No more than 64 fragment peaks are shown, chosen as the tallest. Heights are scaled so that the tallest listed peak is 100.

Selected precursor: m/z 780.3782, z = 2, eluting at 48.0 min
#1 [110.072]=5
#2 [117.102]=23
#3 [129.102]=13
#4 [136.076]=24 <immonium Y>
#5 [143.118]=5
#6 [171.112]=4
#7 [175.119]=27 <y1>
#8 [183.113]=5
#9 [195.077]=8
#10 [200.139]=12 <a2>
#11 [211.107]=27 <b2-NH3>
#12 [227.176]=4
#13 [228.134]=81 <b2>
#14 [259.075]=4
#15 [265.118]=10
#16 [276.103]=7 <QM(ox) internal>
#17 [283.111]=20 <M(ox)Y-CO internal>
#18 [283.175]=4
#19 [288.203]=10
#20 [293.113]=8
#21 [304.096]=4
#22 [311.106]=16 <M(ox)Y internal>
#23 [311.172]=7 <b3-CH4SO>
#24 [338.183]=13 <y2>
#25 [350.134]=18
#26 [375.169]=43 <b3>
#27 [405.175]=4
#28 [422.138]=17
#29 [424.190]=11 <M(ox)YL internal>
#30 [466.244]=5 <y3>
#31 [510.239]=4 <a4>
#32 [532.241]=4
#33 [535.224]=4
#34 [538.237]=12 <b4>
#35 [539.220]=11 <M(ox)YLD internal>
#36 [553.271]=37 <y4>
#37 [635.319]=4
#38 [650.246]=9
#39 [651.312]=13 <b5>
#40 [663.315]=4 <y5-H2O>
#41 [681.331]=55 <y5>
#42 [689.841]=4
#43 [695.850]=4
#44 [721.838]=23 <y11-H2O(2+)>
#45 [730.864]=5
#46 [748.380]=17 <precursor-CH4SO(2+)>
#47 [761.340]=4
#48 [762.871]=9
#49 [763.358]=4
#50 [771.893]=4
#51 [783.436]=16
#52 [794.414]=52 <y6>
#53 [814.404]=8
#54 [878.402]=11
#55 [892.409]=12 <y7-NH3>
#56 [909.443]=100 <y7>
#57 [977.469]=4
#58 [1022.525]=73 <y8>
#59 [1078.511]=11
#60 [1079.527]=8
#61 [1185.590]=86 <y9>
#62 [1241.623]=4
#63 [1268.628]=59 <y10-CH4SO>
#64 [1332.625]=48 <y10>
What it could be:
1. VQM(ox)YLDIQSQYR (very strong)
Modifications: oxidation on M3 | Calculated monoisotopic mass: 1558.7450 Da | Error: -2.0 ppm | Explained intensity: 77% | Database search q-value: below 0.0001 | Source protein: Extracellular solute-binding protein, family 5 (Pden_1248, A1B1F9) | Species: Paracoccus denitrificans | Measured neutral mass: 1558.742 Da | Residues whose order the peaks leave open: V1-Q2

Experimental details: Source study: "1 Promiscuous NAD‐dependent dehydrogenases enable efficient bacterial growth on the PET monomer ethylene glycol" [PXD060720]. The sample is from Paracoccus denitrificans SD1. The digesting enzyme was trypsin. Data were collected with HCD fragmentation on Orbitrap Exploris 480.